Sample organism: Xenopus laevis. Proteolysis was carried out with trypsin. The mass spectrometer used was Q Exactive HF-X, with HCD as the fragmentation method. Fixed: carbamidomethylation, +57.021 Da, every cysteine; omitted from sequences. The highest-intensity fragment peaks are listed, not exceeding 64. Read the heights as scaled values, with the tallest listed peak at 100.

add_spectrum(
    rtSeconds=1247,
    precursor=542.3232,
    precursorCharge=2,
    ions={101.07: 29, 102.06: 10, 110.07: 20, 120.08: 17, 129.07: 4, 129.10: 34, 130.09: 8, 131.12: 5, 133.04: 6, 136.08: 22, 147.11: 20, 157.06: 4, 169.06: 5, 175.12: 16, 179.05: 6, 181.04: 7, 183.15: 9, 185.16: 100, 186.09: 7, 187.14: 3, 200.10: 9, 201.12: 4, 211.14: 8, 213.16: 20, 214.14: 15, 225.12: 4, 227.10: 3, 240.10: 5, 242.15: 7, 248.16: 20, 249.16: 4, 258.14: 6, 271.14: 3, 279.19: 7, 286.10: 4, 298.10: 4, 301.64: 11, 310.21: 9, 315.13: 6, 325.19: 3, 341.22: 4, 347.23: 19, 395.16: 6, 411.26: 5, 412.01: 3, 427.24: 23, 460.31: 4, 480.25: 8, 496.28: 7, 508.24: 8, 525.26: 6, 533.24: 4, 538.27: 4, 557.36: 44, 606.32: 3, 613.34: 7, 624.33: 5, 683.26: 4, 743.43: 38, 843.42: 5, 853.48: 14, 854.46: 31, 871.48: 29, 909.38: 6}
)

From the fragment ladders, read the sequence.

Precursor: m/z 542.3232; charge: 2+; neutral mass: 1082.632 Da.

y ions, from the C-terminus, starting at water plus a proton (19.018):
y1 147.11: +128.09 = K
y2 248.16: +101.05 = T
y3 347.23: +99.07 = V
y4 460.31: +113.08 = L/I
y5 557.36: +97.05 = P
y 743.43: +186.07 = a gap that may be W, or A + D, or E + G (this step gives no order)
y 871.48: +128.05 = Q
Mass difference, last y ion to MH+: 212.16 = a gap that may be L/I + V (this step gives no order)

b-ion ladder, read starting at the N-terminus, from a single proton (1.007):
b2 213.16: +212.15 = a gap that may be L/I + V (this step gives no order)
b3 341.22: +128.06 = Q
b 624.33: +283.11 = residues left unassigned

That gives [212.15]Q[186.07]PLVTK; these steps do not settle the rest. Leu and Ile weigh the same, so both are written L.

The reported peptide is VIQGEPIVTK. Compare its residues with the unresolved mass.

VI weighs 212.152, for the gap of 212.15.
GE weighs 186.064, for the gap of 186.07.
The whole peptide comes to 1082.634 Da, against 1082.632 measured.

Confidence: confident
Fragment annotation: 101.07 [immonium Q], 102.06 [immonium E], 129.10 [y1-H2O], 130.09 [y1-NH3], 147.11 [y1], 183.15 [internal PI-CO], 185.16 [a2], 186.09 [internal QG], 201.12 [internal VT], 211.14 [internal PI], 213.16 [b2], 227.10 [internal EP], 242.15 [internal IQ], 248.16 [y2], 279.19 [y5^2], 310.21 [internal PIV], 315.13 [internal QGE], 341.22 [b3], 347.23 [y3], 411.26 [internal PIVT], 427.24 [y8-H2O^2], 460.31 [y4], 557.36 [y5], 606.32 [b6-H2O], 624.33 [b6], 743.43 [y7], 853.48 [y8-H2O], 854.46 [y8-NH3], 871.48 [y8]